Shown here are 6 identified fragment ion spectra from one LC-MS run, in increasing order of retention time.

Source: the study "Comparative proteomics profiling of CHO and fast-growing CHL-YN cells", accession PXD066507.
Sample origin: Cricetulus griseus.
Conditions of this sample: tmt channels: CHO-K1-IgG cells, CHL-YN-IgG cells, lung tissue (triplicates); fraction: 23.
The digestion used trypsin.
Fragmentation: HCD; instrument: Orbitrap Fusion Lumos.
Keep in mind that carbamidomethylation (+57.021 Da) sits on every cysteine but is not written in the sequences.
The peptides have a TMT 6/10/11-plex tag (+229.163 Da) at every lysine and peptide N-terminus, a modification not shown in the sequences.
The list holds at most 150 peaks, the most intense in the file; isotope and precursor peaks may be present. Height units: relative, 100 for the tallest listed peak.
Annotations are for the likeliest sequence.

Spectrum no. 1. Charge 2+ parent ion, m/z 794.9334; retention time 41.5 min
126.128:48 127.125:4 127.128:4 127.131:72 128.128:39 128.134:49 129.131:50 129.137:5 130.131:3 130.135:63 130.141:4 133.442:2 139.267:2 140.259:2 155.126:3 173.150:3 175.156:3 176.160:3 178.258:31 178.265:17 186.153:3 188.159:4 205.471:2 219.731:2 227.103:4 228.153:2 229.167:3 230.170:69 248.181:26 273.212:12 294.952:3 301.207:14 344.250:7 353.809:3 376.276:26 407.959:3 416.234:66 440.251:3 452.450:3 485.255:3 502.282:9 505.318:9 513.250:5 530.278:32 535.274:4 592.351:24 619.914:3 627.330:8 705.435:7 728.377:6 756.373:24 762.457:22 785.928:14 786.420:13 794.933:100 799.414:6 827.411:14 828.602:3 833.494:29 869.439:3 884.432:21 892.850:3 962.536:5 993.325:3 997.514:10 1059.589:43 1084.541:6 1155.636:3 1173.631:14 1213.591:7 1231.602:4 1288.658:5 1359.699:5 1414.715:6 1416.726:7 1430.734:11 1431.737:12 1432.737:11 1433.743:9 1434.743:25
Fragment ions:
  376.276 y1
  505.318 y2
  592.351 y3
  705.435 y4
  762.457 y5
  833.494 y6
  962.536 y7
  1059.589 y8
  1173.631 y9
  1288.658 y10
  301.207 b1
  416.234 b2
  530.278 b3
  627.330 b4
  756.373 b5
  827.411 b6
  884.432 b7
  997.514 b8
  1084.541 b9
  1213.591 b10
  513.250 b3-NH3
  273.212 a1
  502.282 a3
  728.377 a5
  799.414 a6
  785.928 p-H2O 2+
  786.420 p-NH3 2+
  794.933 p 2+
  227.103 internal PE
  230.170 cleaved tag
  126.128 reporter ion
  127.125 reporter ion
  127.128 reporter ion
  127.131 reporter ion
  128.128 reporter ion
  128.134 reporter ion
  129.131 reporter ion
  129.137 reporter ion
  130.131 reporter ion
  130.135 reporter ion
  130.141 reporter ion
Interpretation: ADNPEAGLSEK
Chance of being right: 0.99
Could also be: nothing close
Formula: C62[13C]8H115N15[15N]2O24 | Bond coverage: 10 of 10 | From protein: DNA excision repair protein ERCC-6-like (Ercc6l, G3I0H1) | Protein positions: 342-352 | Protein's organism: Cricetulus griseus

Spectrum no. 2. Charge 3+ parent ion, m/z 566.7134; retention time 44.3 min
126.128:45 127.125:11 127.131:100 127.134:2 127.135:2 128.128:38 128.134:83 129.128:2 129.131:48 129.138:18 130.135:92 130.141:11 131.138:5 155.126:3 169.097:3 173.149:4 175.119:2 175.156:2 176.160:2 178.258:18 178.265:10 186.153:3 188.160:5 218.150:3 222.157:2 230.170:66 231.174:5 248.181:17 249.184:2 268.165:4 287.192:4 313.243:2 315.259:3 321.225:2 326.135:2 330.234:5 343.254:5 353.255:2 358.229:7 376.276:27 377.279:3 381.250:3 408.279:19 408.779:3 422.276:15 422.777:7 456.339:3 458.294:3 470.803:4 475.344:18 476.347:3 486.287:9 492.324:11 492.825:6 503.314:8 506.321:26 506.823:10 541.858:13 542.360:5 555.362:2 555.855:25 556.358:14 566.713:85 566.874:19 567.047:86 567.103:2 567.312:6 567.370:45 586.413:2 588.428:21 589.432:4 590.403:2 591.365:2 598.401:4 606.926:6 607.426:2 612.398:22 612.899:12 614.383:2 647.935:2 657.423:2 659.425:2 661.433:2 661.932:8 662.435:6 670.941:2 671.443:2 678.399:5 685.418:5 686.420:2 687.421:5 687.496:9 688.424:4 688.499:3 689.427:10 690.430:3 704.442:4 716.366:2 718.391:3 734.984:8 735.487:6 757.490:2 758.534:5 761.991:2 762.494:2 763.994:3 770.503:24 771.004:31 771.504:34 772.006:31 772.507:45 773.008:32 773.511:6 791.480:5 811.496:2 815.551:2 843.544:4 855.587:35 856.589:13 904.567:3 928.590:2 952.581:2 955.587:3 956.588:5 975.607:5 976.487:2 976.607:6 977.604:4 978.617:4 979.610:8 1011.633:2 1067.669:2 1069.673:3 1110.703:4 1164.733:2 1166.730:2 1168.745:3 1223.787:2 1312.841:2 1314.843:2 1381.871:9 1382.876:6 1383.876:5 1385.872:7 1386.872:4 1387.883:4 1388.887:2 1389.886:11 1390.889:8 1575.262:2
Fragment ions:
  376.276 y1
  475.344 y2
  588.428 y3
  687.496 y4
  758.534 y5
  855.587 y6
  606.926 y7 2+
  287.192 b1
  358.229 b2
  486.287 b3
  843.544 b4
  422.276 b4 2+
  470.803 b5 2+
  1011.633 b6
  506.321 b6 2+
  1110.703 b7
  555.855 b7 2+
  1223.787 b8
  612.398 b8 2+
  661.932 b9 2+
  330.234 a2
  458.294 a3
  815.551 a4
  566.713 p 3+
  268.165 internal PAV
  381.250 internal PAVL
  230.170 cleaved tag
  126.128 reporter ion
  127.125 reporter ion
  127.131 reporter ion
  127.134 reporter ion
  127.135 reporter ion
  128.128 reporter ion
  128.134 reporter ion
  129.128 reporter ion
  129.131 reporter ion
  129.138 reporter ion
  130.135 reporter ion
  130.141 reporter ion
  131.138 reporter ion
  231.174 cleaved tag isotope
  377.279 y1 isotope
  422.777 b4 2+ isotope
  476.347 y2 isotope
  506.823 b6 2+ isotope
  556.358 b7 2+ isotope
  567.047 p 3+ isotope
  589.432 y3 isotope
  607.426 y7 2+ isotope
  612.899 b8 2+ isotope
  662.435 b9 2+ isotope
  688.499 y4 isotope
  856.589 y6 isotope
Interpretation: GAQKPAVLVK
Chance of being right: 0.99
Could also be: nothing close
Formula: C70[13C]12H143N16[15N]3O18 | Bond coverage: 9 of 9 | From protein: Dihydroorotate dehydrogenase (quinone), mitochondrial (Dhodh, G3HAH3) | Protein positions: 245-254 | Protein's organism: Cricetulus griseus

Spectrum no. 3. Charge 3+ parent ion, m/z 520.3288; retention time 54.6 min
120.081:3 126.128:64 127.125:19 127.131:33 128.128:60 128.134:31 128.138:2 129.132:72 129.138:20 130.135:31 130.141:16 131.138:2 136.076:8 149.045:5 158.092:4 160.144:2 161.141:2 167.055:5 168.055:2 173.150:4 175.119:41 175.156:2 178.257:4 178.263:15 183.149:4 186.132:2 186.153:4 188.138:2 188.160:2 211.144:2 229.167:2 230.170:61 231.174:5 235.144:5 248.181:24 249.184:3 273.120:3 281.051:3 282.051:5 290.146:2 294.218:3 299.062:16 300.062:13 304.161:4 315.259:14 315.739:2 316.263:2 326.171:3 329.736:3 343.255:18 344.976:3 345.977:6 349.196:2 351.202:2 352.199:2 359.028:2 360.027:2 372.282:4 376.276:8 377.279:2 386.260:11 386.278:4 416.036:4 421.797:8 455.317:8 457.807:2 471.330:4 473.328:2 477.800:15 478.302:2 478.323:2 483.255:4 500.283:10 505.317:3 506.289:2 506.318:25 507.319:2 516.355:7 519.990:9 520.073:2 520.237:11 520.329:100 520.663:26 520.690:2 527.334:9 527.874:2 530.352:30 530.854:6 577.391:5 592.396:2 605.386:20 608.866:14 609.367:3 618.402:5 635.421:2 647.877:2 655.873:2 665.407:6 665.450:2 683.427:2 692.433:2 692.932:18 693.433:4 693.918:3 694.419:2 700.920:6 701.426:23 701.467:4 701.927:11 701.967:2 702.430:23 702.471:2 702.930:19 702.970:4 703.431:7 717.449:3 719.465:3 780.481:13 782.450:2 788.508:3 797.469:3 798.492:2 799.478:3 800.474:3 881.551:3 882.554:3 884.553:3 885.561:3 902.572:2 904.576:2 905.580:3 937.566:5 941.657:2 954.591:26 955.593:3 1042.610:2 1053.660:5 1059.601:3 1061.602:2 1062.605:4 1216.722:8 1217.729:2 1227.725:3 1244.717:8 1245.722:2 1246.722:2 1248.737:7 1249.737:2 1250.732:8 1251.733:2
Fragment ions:
  175.119 y1
  290.146 y2
  500.283 y4
  954.591 y6
  477.800 y6 2+
  1053.660 y7
  527.334 y7 2+
  1216.722 y8
  608.866 y8 2+
  343.255 b1
  506.318 b2
  605.386 b3
  530.352 b5 2+
  635.421 b7 2+
  692.932 b8 2+
  158.092 y1-NH3
  273.120 y2-NH3
  483.255 y4-NH3
  937.566 y6-NH3
  315.259 a1
  478.323 a2
  577.391 a3
  520.329 p 3+
  183.149 internal PL-CO
  211.144 internal PL
  326.171 internal PLD
  455.317 internal PK
  665.450 internal PKPL
  683.427 internal KPLD
  717.449 internal YVPK
  780.481 internal PKPLD
  136.076 imm Y
  230.170 cleaved tag
  126.128 reporter ion
  127.125 reporter ion
  127.131 reporter ion
  128.128 reporter ion
  128.134 reporter ion
  128.138 reporter ion
  129.132 reporter ion
  129.138 reporter ion
  130.135 reporter ion
  130.141 reporter ion
  131.138 reporter ion
  231.174 cleaved tag isotope
  316.263 a1 isotope
  478.302 y6 2+ isotope
  507.319 b2 isotope
  520.663 p 3+ isotope
  530.854 b5 2+ isotope
  609.367 y8 2+ isotope
  693.433 b8 2+ isotope
  955.593 y6 isotope
  1217.729 y8 isotope
Interpretation: IYVPKPLDR
Chance of being right: 0.99
Could also be: nothing close
Formula: C68[13C]8H125N15[15N]2O17 | Bond coverage: 6 of 8

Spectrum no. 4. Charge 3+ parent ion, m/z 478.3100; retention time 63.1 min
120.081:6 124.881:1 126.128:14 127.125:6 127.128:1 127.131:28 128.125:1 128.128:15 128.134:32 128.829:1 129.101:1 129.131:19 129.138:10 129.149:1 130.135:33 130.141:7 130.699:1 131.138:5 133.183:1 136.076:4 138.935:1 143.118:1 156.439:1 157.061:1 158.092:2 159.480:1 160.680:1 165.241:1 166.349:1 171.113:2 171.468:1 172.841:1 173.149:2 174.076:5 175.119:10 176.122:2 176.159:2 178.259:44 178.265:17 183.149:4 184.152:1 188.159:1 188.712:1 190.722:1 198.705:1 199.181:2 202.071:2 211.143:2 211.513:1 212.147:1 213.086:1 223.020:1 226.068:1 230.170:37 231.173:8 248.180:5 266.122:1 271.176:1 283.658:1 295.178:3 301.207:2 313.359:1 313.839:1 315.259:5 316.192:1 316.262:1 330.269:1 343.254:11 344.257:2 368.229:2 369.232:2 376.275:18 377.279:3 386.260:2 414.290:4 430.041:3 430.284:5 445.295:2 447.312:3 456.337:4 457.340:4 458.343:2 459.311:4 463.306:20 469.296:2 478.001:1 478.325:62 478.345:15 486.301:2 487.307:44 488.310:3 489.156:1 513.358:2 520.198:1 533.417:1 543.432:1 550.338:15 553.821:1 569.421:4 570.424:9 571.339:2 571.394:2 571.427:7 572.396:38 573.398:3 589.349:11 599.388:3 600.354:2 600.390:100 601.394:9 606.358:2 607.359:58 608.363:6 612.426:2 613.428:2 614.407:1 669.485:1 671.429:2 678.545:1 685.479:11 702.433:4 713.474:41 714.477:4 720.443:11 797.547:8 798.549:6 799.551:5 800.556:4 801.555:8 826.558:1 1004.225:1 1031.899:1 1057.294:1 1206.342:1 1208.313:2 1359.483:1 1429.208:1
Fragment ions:
  376.275 y1
  463.306 y2
  550.338 y3
  607.359 y4
  720.443 y5
  343.254 b1
  430.284 b2
  487.307 b3
  600.390 b4
  713.474 b5
  826.558 b6
  445.295 y2-H2O
  589.349 y4-H2O
  295.178 y4-H2O 2+
  702.433 y5-H2O
  469.296 b3-H2O
  315.259 a1
  459.311 a3
  572.396 a4
  685.479 a5
  143.118 internal GL-CO
  171.113 internal GL
  230.170 cleaved tag
  126.128 reporter ion
  127.125 reporter ion
  127.128 reporter ion
  127.131 reporter ion
  128.125 reporter ion
  128.128 reporter ion
  128.134 reporter ion
  129.131 reporter ion
  129.138 reporter ion
  130.135 reporter ion
  130.141 reporter ion
  131.138 reporter ion
  231.173 cleaved tag isotope
  316.262 a1 isotope
  344.257 b1 isotope
  377.279 y1 isotope
  488.310 b3 isotope
  573.398 a4 isotope
  601.394 b4 isotope
  608.363 y4 isotope
  714.477 b5 isotope
Interpretation: LSGLIIGSSK
Chance of being right: 0.99
Could also be: nothing close
Formula: C59[13C]8H119N13[15N]2O18 | Bond coverage: 9 of 9

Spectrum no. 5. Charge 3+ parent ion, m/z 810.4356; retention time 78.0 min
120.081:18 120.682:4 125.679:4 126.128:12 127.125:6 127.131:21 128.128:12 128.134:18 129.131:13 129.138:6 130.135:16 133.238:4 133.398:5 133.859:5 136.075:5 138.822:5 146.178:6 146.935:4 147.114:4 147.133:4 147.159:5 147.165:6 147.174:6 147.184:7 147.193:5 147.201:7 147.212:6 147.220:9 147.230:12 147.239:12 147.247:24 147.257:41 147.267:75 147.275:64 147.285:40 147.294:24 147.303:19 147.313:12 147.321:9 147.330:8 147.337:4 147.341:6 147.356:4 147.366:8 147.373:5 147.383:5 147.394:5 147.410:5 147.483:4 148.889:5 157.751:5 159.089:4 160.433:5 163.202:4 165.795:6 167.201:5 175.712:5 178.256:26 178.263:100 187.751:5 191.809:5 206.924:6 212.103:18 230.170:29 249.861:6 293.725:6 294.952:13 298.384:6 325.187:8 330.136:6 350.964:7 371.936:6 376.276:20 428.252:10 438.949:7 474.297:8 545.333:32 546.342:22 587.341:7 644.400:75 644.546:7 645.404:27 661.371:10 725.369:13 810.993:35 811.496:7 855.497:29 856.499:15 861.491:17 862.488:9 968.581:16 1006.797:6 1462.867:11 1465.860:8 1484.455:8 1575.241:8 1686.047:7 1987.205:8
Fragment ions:
  376.276 y1
  725.369 y4
  474.297 b2
  545.333 b3
  644.400 b4
  855.497 b6
  968.581 b7
  546.342 y3-CH4SO
  661.371 y4-CH4SO
  861.491 y6-CH4SO
  120.081 imm F
  230.170 cleaved tag
  126.128 reporter ion
  127.125 reporter ion
  127.131 reporter ion
  128.128 reporter ion
  128.134 reporter ion
  129.131 reporter ion
  129.138 reporter ion
  130.135 reporter ion
  645.404 b4 isotope
  856.499 b6 isotope
  862.488 y6-CH4SO isotope
Interpretation: LMAVPNLFM(ox)LETVDSM(ox)K
Chance of being right: 0.90
Could also be: nothing close
Formula: C102[13C]8H183N21[15N]2O31S3 | Bond coverage: 7 of 16

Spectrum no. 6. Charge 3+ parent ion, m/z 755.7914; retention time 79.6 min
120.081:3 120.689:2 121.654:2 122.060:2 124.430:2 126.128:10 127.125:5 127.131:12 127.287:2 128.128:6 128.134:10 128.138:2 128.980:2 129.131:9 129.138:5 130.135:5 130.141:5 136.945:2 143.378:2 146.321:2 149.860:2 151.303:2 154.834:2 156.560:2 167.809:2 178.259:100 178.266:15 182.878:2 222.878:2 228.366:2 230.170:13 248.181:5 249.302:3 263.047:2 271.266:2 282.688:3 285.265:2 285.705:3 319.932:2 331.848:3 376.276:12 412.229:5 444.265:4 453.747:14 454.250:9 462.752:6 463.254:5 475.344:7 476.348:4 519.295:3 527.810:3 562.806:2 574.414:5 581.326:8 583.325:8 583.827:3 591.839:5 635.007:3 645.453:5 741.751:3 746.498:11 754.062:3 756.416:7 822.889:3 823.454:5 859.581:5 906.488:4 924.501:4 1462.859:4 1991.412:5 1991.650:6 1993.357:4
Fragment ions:
  376.276 y1
  475.344 y2
  574.414 y3
  645.453 y4
  746.498 y5
  859.581 y6
  444.265 b2
  581.326 b3
  823.454 b5
  412.229 b5 2+
  924.501 b6
  462.752 b6 2+
  519.295 b7 2+
  583.325 b8 2+
  906.488 b6-H2O
  453.747 b6-H2O 2+
  230.170 cleaved tag
  126.128 reporter ion
  127.125 reporter ion
  127.131 reporter ion
  128.128 reporter ion
  128.134 reporter ion
  128.138 reporter ion
  129.131 reporter ion
  129.138 reporter ion
  130.135 reporter ion
  130.141 reporter ion
  454.250 b6-H2O 2+ isotope
  463.254 b6 2+ isotope
  476.348 y2 isotope
  583.827 b8 2+ isotope
Interpretation: VDHLETIQQLLTAVVK
Chance of being right: 0.99
Could also be: nothing close
Formula: C97[13C]8H179N23[15N]2O29 | Bond coverage: 12 of 15